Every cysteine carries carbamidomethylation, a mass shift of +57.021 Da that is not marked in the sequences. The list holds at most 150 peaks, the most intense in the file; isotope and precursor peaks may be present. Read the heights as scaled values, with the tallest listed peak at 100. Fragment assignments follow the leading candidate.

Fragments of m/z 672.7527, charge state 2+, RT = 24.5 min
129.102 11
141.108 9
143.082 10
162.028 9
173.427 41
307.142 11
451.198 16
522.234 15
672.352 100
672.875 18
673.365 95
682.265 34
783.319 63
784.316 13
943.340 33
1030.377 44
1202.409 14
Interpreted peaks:
ion	m/z
y2	307.142
y4	451.198
y5	522.234
y6	682.265
y7	783.319
y8	943.340
y9	1030.377
y11	1202.409
b2	143.082
y1-H2O	129.102
y7 13C	784.316
Putative peptide: AAGDSCTCAGSCK, near certain, 99%
Modified residues: only the fixed ones | Elemental formula: C48H81N17O22S3 | Theoretical neutral mass: 1343.4904 Da | Precursor mass error: +0.3 ppm | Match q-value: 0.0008 | Neutral mass: 1343.491 Da | Order not shown by the fragments: G3-D4, G10-S11, C12-K13

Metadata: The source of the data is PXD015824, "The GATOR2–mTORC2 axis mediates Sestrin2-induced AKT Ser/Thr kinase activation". The sample originates from Homo sapiens. Conditions of this sample: strain: HepG2; material: cell lysate; extract: anti-Flag pull-down; time: 24 h after adenovirus. Cleavage enzyme: trypsin. Measured on Orbitrap Fusion (HCD).